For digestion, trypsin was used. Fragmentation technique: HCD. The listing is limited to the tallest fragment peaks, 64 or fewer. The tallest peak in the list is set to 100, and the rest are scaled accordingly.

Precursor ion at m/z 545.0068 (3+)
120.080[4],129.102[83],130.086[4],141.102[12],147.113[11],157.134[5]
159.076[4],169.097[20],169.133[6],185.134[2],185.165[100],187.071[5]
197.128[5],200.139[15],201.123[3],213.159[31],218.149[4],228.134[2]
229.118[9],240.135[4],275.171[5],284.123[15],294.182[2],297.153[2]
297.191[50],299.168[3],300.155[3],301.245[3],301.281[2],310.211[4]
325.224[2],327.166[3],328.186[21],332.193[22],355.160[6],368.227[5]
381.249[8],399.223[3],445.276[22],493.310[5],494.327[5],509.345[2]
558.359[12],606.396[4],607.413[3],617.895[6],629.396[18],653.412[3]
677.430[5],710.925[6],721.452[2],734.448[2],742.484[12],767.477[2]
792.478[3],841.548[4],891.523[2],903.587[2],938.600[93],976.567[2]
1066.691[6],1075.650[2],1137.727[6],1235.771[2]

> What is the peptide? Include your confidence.
1) VLDAPAKPVLAILGGAK (confidence 0.99)

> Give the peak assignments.
129.102 → y1-H2O+
130.086 → y1-NH3+
141.102 → int. AP-CO
147.113 → y1+
159.076 → int. DA-CO
169.097 → int. AP
169.133 → int. PV-CO
185.165 → a2+
187.071 → int. DA
197.128 → int. PV
200.139 → y2-H2O+
201.123 → y2-NH3+
213.159 → b2+
218.149 → y2+
228.134 → int. LGG
229.118 → int. LD
240.135 → int. APA
275.171 → y3+
284.123 → int. DAP
297.191 → int. PAK
299.168 → int. LGGA
300.155 → int. LDA
310.211 → int. PVL
325.224 → int. KPV
328.186 → b3+
332.193 → y4+
355.160 → int. DAPA
368.227 → int. APAK
381.249 → int. PVLA
399.223 → b4+
445.276 → y5+
493.310 → int. PAKPV
558.359 → y6+
606.396 → int. PAKPVL
607.413 → int. PVLAIL
617.895 → y13++
629.396 → y7+
653.412 → y14++
710.925 → y15++
742.484 → y8+
841.548 → y9+
891.523 → b9+
938.600 → y10+
1066.691 → y11+
1075.650 → b11+
1137.727 → y12+

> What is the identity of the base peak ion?
m/z 185.165 is labelled a2+, which refers to the first 2 residues (VL), charge 1+, minus CO.